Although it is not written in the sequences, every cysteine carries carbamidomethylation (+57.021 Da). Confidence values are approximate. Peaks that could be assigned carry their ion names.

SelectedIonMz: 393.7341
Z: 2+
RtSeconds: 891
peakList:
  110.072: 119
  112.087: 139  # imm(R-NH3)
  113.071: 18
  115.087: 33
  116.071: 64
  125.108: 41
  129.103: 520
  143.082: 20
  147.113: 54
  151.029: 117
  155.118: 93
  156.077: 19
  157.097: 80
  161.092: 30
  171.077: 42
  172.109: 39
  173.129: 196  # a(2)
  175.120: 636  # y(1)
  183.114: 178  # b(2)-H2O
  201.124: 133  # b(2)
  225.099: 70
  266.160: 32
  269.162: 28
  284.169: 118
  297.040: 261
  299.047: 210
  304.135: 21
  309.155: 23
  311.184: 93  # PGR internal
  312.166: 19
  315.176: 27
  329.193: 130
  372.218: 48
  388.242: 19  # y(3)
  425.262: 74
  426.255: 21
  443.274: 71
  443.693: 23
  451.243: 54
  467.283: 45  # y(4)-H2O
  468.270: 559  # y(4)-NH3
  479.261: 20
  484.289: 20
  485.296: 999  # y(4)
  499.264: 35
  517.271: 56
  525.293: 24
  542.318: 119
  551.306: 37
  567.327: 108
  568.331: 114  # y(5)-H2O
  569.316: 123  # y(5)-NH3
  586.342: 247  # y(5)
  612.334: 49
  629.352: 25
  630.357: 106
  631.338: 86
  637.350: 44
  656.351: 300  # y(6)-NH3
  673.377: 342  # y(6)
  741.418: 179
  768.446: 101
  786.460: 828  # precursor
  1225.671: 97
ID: LSTPGRR
Posterior probability: 95%
Modifications: none
Error: +3.6 ppm
Backbone bonds with an ion: 5 of 6
Measured neutral mass: 785.454 Da

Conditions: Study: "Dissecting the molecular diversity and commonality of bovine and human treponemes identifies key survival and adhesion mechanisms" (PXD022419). Sample conditions: material: cell pellet. Protein cleavage by trypsin. The instrument was Q Exactive.